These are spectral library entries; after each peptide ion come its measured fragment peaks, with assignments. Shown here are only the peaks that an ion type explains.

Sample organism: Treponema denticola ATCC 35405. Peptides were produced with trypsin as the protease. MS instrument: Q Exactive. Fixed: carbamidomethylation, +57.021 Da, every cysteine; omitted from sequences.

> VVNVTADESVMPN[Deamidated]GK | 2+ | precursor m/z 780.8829
1) 129.102	300 (y1-H2O)
2) 130.086	131 (y1-NH3)
3) 147.113	201 (y1)
4) 171.149	482 (a2)
5) 186.124	358 (y2-H2O)
6) 199.144	348 (b2)
7) 204.134	260 (y2)
8) 254.150	236 (internal VTA-H2O)
9) 270.109	60 (internal PN[Deamidated]G)
10) 272.160	65 (internal VTA)
11) 288.119	144 (internal TAD)
12) 313.187	568 (b3)
13) 319.161	265 (y3)
14) 398.203	319 (y4-H2O)
15) 416.214	999 (y4)
16) 547.255	170 (y5)
17) 733.357	61 (y7)
18) 1149.511	72 (y11)
Estimated probability: 0.99

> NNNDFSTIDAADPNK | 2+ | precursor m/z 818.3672
1) 120.081	201 (imm. F)
2) 129.102	427 (y1-H2O)
3) 130.086	101 (y1-NH3)
4) 147.113	187 (y1)
5) 212.067	247 (b2-NH3)
6) 212.103	221 (internal PN)
7) 213.087	45 (internal DP)
8) 229.093	265 (b2)
9) 230.077	57 (internal ND)
10) 244.129	62 (y2-NH3)
11) 258.108	43 (internal DAA)
12) 261.155	135 (y2)
13) 326.110	102 (b3-NH3)
14) 340.196	71 (y3-H2O)
15) 341.184	122 (y3-NH3)
16) 344.120	53 (internal NND)
17) 358.208	999 (y3)
18) 373.136	53 (internal DAAD)
19) 441.135	122 (b4-NH3)
20) 455.225	45 (y4-H2O)
21) 458.163	63 (b4)
22) 473.235	154 (y4)
23) 544.274	78 (y5)
24) 615.308	147 (y6)
25) 730.341	170 (y7)
26) 843.420	89 (y8)
27) 944.468	93 (y9)
28) 1031.497	173 (y10)
29) 1074.443	124 (b10-H2O)
30) 1178.578	75 (y11)
Estimated probability: 0.99